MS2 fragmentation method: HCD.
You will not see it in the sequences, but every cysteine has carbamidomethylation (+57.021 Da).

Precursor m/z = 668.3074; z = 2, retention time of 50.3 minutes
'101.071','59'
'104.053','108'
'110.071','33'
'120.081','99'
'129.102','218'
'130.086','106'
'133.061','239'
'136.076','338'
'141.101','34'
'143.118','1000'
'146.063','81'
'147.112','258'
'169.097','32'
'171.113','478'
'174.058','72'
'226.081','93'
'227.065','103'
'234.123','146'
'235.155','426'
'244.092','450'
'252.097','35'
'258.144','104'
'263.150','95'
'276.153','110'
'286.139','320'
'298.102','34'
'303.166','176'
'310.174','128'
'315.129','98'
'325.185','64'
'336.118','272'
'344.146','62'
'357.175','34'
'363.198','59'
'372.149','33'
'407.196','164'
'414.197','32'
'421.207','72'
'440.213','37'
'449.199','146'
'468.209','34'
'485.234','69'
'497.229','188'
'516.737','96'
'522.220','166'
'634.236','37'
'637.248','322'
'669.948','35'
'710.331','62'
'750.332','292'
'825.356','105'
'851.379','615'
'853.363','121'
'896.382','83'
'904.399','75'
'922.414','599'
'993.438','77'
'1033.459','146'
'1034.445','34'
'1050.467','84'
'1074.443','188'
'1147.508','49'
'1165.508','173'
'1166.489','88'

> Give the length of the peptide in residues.
Number of residues: 12.

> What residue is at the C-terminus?
K (lysine).

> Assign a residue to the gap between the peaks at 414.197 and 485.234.
Subtraction gives 71.037, which matches the residue mass of alanine (A) (71.037).

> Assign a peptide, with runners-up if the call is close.
GLDQATLDDMEK
Posterior probability: 0.99

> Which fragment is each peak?
y1	147.112
y2	276.153
y3	407.196
y4	522.220
y5	637.248
y6	750.332
y7	851.379
y8	922.414
y9	1050.467
y10	1165.508
b2	171.113
b3	286.139
b4	414.197
b5	485.234
y1-H2O	129.102
y1-NH3	130.086
y8-H2O	904.399
y9-H2O++	516.737
b5-NH3	468.209
a2	143.118
a3	258.144
internal DQ	244.092
internal DQA	315.129
internal LDD	344.146
internal LDQ	357.175
immonium Q	101.071
immonium M	104.053

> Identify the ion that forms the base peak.
At m/z 143.118 the ion is a2, which denotes the first 2 residues (GL), charge 1+, minus CO.

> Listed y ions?
y1, y2, y3, y4, y5, y6, y7, y8, y9 and y10.

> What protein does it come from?
Mediator of RNA polymerase II transcription subunit 14 (MED14, O60244), residues 469 to 480.

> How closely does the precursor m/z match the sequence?
Referenced to the computed m/z of 668.3085, the error is -1.6 ppm.